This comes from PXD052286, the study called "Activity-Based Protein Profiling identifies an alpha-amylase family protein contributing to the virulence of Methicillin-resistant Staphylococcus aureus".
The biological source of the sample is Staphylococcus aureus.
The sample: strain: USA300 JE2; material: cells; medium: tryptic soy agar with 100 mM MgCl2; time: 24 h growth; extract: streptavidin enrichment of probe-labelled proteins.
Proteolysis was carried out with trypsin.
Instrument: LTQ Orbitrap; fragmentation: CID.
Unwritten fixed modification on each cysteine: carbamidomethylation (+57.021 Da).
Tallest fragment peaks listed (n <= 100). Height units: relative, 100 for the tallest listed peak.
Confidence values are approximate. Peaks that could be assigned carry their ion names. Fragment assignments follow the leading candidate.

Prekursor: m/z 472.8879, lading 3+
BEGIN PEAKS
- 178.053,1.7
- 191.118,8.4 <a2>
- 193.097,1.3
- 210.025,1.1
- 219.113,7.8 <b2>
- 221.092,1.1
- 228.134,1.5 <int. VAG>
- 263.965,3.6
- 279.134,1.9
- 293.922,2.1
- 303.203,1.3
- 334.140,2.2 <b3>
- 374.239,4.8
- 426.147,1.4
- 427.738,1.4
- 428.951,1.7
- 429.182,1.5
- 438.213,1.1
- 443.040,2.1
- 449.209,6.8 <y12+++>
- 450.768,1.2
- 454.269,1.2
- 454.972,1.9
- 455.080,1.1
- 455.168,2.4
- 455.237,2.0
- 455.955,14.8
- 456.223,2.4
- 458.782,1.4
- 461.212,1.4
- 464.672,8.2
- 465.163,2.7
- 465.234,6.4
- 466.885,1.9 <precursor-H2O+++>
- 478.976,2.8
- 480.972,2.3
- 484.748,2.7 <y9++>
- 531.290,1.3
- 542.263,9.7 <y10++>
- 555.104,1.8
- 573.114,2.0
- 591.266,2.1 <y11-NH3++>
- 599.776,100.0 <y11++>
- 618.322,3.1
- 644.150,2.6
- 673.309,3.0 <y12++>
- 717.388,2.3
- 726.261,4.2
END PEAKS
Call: AFDDDNVTHVAGR
Confidence in the match: 90%
Modifications: none
Molecular formula: C59H89N19O22
Monoisotopic mass: 1415.6430 Da
Precursor mass error: -0.8 ppm
Share of listed intensity explained: 60%
Bond coverage: 4 of 12
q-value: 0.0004
Measured neutral mass: 1415.642 Da
Residues whose order the peaks leave open: D5-R13